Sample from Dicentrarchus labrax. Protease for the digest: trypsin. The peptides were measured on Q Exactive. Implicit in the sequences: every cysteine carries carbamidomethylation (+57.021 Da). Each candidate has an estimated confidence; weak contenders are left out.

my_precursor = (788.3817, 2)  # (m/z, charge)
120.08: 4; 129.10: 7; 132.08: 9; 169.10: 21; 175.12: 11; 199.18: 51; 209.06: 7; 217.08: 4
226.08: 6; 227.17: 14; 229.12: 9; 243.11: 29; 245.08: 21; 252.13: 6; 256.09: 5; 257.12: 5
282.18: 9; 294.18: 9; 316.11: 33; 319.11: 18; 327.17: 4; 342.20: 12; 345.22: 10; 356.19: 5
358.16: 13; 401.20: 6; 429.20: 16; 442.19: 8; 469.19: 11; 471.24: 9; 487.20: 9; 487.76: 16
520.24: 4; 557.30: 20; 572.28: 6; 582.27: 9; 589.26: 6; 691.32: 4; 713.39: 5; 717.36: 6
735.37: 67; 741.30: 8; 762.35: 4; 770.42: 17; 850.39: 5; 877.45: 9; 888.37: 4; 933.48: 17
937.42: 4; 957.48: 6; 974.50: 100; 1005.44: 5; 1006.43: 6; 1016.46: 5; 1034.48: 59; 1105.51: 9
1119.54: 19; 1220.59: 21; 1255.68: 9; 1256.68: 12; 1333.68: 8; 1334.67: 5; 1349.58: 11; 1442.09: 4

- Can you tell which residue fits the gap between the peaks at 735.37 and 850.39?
  Difference 115.02, in line with aspartate (D) (residue mass 115.03).

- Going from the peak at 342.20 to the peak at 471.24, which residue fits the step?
  The step is 129.04; glutamate (E) has residue mass 129.04 and matches it.

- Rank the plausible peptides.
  {"IIDEAPSDPTQDFK": 0.99}

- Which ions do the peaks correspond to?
  294.18 = y2, 735.37 = y6, 850.39 = y7, 937.42 = y8, 1034.48 = y9, 1105.51 = y10, 1349.58 = y12, 227.17 = b2, 342.20 = b3, 471.24 = b4, 129.10 = y1-H2O, 520.24 = y4-NH3, 717.36 = y6-H2O, 1016.46 = y9-H2O, 199.18 = a2, 316.11 = internal-DEA, 327.17 = internal-PTQ, 358.16 = internal-IDE, 429.20 = internal-IDEA, 442.19 = internal-DPTQ, 589.26 = internal-PTQDF, 120.08 = Imm-F